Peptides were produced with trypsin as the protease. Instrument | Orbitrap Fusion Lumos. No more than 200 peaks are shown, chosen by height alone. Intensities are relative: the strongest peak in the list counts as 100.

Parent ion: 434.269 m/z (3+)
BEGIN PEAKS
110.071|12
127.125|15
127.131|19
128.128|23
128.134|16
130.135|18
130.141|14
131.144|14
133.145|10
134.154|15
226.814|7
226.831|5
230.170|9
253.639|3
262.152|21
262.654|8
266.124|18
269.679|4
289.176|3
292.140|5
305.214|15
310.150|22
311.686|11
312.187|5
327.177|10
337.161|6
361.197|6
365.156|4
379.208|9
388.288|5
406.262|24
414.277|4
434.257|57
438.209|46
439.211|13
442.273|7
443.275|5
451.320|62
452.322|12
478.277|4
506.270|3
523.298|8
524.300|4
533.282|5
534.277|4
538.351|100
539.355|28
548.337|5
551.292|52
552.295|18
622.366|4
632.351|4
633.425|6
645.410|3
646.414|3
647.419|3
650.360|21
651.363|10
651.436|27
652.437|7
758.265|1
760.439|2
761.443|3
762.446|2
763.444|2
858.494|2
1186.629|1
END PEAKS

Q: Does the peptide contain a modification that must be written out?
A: Yes, as follows: a TMTpro tag on K9.

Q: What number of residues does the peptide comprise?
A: 9 residues long.

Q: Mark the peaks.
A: y1 +K[TMTpro] = 451.32, y2 +S = 538.35, y2^2 = 269.68, y3 +L = 651.44, b3 +TAH = 310.15, b4 +Q = 438.21, b5 +L = 551.29, b6 +V = 650.36, y3-H2O = 633.43, b3-H2O = 292.14, b5-H2O = 533.28, b6-H2O = 632.35, a5 = 523.30, a6 = 622.37, int. HQ = 266.12, int. AHQ = 337.16, int. HQL = 379.21, int. HQLV = 478.28, Imm-H = 110.07, whole tag = 305.21, tag reporter = 127.13, tag reporter = 127.13, tag reporter = 128.13, tag reporter = 128.13, tag reporter = 130.14, tag reporter = 130.14, tag reporter = 131.14, tag reporter = 133.15, tag reporter = 134.15, b4 M+1 = 439.21, y1 M+1 = 452.32, a5 M+1 = 524.30, y2 M+1 = 539.36, b5 M+1 = 552.30, b6 M+1 = 651.36, y3 M+1 = 652.44

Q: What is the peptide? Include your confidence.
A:
* TAHQLVLSK[TMTpro]: 99%